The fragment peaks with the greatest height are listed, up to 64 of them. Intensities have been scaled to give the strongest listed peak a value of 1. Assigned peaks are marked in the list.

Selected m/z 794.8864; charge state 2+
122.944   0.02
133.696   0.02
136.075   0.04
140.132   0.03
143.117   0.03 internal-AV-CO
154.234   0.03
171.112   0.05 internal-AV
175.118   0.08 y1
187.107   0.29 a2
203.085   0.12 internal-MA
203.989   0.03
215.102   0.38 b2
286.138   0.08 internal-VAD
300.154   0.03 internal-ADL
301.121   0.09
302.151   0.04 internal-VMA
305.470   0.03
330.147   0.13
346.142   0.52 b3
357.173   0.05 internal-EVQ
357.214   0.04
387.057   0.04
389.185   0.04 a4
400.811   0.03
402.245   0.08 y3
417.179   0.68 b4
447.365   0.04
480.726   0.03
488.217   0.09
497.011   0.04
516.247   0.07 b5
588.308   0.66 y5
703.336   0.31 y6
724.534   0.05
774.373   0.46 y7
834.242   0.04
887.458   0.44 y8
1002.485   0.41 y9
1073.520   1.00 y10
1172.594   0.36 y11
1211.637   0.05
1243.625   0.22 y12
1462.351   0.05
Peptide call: DVMAVADLADGEVQR
Certainty: very high, 99%
Modifications: none
Explained intensity: 87%
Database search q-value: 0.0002
Source protein: Carboxymuconolactone decarboxylase (THSYN_19860, A0A2K8UBM1)
Location: 113-127
Taxon: Candidatus Thiodictyon
Observed mass: 1587.758 Da

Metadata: Sample organism: Candidatus Thiodictyon syntrophicum str. Cad16. The sample: strain: Cad16T; genome: GCA_002813775.1; material: cells from in situ dialysis bag culture; medium: autotrophic Pfennig's medium II; setting: Lake Cadagno chemocline, in situ. enzyme=trypsin. Acquisition: HCD on Q Exactive.